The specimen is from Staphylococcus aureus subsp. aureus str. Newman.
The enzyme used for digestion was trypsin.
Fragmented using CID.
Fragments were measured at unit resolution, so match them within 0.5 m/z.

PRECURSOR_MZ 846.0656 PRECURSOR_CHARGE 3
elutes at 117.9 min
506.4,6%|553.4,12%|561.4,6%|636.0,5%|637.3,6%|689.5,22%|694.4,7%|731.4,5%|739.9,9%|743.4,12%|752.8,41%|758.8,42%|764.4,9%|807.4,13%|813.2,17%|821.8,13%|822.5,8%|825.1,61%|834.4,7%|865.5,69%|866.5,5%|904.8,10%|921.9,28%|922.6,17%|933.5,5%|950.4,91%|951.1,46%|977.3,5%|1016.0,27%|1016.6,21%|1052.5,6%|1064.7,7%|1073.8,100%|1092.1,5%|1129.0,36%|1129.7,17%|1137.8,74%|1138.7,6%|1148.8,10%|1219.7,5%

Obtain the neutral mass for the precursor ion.
Take the m/z, subtract 1.00728, multiply what remains by 3, and you get 2535.175 Da.

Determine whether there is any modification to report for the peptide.
Yes. To be listed: a heavy SILAC label on K14, carbamidomethylation on C16 and a heavy SILAC label on R21.

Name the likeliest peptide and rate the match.
VYQDMGLSDQEYEK(+8)VC(cam)DILGR(+10)
Match confidence: 0.99

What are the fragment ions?
  506.4 b4
  636.0 y10(2+)
  637.3 b5
  694.4 b6
  743.4 y6
  758.8 y19(3+)
  764.4 y12(2+)
  807.4 b7
  813.2 y20(3+) or y13-H2O(2+)
  821.8 y13(2+)
  865.5 y14(2+)
  921.9 y15(2+)
  950.4 y16(2+)
  977.3 b16(2+)
  1016.0 y17(2+)
  1064.7 y18-H2O(2+)
  1073.8 y18(2+)
  1137.8 y19(2+)

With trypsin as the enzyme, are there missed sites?
Count: 0.

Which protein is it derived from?
Phosphoribosylformylglycinamidine synthase subunit PurL (purL, A6QFS7), residues 17 to 37.

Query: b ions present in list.
b4, b5, b6, b7 and b16.